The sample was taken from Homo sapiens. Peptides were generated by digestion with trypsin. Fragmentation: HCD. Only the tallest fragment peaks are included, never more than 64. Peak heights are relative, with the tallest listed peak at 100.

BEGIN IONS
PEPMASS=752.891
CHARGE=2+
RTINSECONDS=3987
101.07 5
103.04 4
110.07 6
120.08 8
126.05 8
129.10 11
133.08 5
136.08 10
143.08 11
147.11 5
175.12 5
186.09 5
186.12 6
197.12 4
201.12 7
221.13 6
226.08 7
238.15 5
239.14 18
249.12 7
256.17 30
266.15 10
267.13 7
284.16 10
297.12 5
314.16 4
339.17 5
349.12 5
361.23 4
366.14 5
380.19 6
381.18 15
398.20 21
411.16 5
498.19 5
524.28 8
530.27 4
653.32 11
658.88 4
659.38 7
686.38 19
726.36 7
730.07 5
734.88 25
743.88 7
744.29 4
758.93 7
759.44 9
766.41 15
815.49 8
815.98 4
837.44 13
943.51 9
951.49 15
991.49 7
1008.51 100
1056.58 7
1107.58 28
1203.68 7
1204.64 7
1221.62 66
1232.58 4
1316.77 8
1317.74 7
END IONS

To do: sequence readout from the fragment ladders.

The precursor at m/z 752.891, charge 2+, has a neutral mass of 1503.767 Da.

y ions, from the C-terminus, starting at water plus a proton (19.018):
y1 175.12: +156.10 = R
y3 361.23: +186.11 = perhaps S + V (order unknown)
y4 524.28: +163.05 = Y
y5 653.32: +129.04 = E
y6 766.41: +113.09 = L/I
y7 837.44: +71.03 = A
y8 951.49: +114.05 = N
y9 1008.51: +57.02 = G
y10 1107.58: +99.07 = V
y11 1221.62: +114.04 = N
Last y -> MH+ (whole peptide): 283.15 = an open gap

b series, N-terminal residue first, counted from a proton (1.007):
b 284.16: +283.15 = an open gap
b 398.20: +114.04 = N

From these steps alone: [283.15 Da]NVGNALEY[186.11 Da]R. I and L are not distinguished.

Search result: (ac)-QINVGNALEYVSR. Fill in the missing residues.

283.15 = (ac)-QI (calculated 283.153)
186.11 = VS (calculated 186.100)
Peptide mass: 1503.768 Da (calculated).

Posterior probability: 99%
Fragment annotation: {"101.07": "immonium Q", "136.08": "immonium Y", "143.08": "a1", "175.12": "y1", "186.09": "int(NA)", "256.17": "a2", "266.15": "b2-H2O", "267.13": "b2-NH3", "284.16": "b2", "361.23": "y3", "380.19": "b3-H2O", "381.18": "b3-NH3", "398.20": "b3", "524.28": "y4", "653.32": "y5", "743.88": "p-H2O 2+", "766.41": "y6", "837.44": "y7", "951.49": "y8", "991.49": "y9-NH3", "1008.51": "y9", "1107.58": "y10", "1221.62": "y11"}